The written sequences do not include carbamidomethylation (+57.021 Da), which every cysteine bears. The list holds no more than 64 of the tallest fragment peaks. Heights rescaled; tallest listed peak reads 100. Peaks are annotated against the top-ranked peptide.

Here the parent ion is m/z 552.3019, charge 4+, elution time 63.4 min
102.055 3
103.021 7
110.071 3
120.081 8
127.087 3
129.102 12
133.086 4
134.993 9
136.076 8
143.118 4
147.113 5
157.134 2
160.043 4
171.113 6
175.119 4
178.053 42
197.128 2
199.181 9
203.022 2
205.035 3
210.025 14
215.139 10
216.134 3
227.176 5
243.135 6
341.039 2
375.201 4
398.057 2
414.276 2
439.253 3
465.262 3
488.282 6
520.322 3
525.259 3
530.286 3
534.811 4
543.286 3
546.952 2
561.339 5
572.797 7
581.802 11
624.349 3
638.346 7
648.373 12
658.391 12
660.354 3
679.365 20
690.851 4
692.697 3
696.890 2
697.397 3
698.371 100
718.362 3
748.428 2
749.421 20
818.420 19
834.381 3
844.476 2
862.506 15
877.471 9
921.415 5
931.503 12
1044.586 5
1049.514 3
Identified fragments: y1 = 175.12 | y3 = 375.20 | y4 = 488.28 | y6 = 658.39 | y7 = 818.42 | y8 = 931.50 | y9 = 1044.59 | y17+++ = 660.35 | y18+++ = 679.37 | y19+++ = 698.37 | b2 = 171.11 | b11++ = 581.80 | b12++ = 638.35 | b11-H2O++ = 572.80 | a2 = 143.12 | int LL-CO = 199.18 | int SK = 216.13 | int LL = 227.18 | Imm-E = 102.06 | Imm-Y = 136.08
Top candidate: IGGAQNRSYSKLLCGLLAER (confident, 99%)
Modifications: only the fixed ones; Molecular formula: C94H160N30O29S; Mass error: +4.4 ppm; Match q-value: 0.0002; Organism: Homo sapiens; Residues the ladder does not order: A4-K11, G15-L16, A18-E19
Probable second peptide in the scan: ELLTSFGPLK [z=2] - y1 = 147.11 | b2 = 243.14 | y5 = 561.34 | y6 = 648.37 | y7 = 749.42 | y8 = 862.51

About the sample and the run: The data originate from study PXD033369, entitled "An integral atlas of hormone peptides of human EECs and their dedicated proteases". The sample under study is from Homo sapiens. The sample: genotype: wild type. Protease: trypsin. Spectra were acquired on Orbitrap Exploris 480.